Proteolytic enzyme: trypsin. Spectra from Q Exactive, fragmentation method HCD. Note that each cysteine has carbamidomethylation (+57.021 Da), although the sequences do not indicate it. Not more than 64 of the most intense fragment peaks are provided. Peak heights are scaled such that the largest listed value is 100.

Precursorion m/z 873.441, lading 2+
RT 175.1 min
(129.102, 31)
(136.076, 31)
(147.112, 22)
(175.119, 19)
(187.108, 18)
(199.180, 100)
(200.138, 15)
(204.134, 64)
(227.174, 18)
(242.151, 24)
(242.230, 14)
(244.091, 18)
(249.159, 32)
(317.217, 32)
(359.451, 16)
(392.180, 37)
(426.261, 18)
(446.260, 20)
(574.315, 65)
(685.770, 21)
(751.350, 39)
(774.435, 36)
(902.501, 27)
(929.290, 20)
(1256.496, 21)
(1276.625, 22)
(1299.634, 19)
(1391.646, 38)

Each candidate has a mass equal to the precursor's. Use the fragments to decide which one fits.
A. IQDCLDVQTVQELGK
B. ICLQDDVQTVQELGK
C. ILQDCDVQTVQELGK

C, i.e. ILQDCDVQTVQELGK. How many b and y ions does each candidate match? 8 for A, 7 for B and 10 for C.

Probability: 99%
Fragment annotation: y1 at 147.112, y2 at 204.134, y3 at 317.217, y4 at 446.260, y5 at 574.315, y7 at 774.435, y8 at 902.501, y11 at 1276.625, y12 at 1391.646, b2 at 227.174, y1-H2O at 129.102, y2-NH3 at 187.108, y13-H2O++ at 751.350, a2 at 199.180, internal LQ at 242.151, internal QD at 244.091